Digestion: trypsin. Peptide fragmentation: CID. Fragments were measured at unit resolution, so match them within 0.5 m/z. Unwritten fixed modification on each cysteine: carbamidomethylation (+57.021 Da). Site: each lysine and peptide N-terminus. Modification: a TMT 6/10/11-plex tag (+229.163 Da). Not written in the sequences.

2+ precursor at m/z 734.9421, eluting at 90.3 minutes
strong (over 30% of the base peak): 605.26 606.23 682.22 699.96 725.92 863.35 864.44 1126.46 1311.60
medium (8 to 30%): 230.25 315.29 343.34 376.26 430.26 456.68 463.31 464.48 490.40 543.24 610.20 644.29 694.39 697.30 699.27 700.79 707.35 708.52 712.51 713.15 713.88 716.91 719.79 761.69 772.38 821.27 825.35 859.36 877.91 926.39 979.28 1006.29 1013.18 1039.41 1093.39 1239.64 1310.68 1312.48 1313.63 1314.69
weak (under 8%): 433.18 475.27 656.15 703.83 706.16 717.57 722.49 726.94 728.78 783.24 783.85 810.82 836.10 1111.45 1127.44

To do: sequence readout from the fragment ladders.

Since the precursor at m/z 734.9421 has charge 2+, its neutral mass is 1467.870 Da.

y series from the C-terminal end, starting value H2O + H+ (19.018):
y1 376.26: +357.24 = K(+229.16)
y2 463.31: +87.05 = S
y3 610.20: +146.89 = F
y4 697.30: +87.10 = S
y5 825.35: +128.05 = Q
y6 926.39: +101.04 = T
y7 1039.41: +113.02 = L/I
y8 1126.46: +87.05 = S
Gap from the last y ion to MH+: 342.42 = L/I with the terminal +229.16

b series, N-terminal end first, starting from the mass of a proton (1.007):
b1 343.34: +342.33 = L/I with the terminal +229.16
b2 430.26: +86.92 = S
b3 543.24: +112.98 = L/I
b4 644.29: +101.05 = T
b5 772.38: +128.09 = Q
b6 859.36: +86.98 = S
b8 1093.39: +234.03 = a gap, perhaps A + Y, or F + S, or H + P, or M(+15.99) + S
Taking water and the last b ion from MH+ leaves 357.48 = K(+229.16)

The match is the peptide ISLTQSFSK. Its calculated mass is 1467.870 Da. Telling L from I takes more than these masses.

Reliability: firm
Identified fragments:
* 725.92 = precursor-H2O^2
* 1126.46 = y8
* 463.31 = y2
* 926.39 = y6
* 343.34 = b1
* 697.30 = y4
* 376.26 = y1
* 772.38 = b5
* 315.29 = a1
* 825.35 = y5
* 430.26 = b2
* 464.48 = y2 iso1
* 543.24 = b3
* 644.29 = b4
* 610.20 = y3
* 1039.41 = y7
* 1093.39 = b8
* 859.36 = b6
* 1127.44 = y8 iso1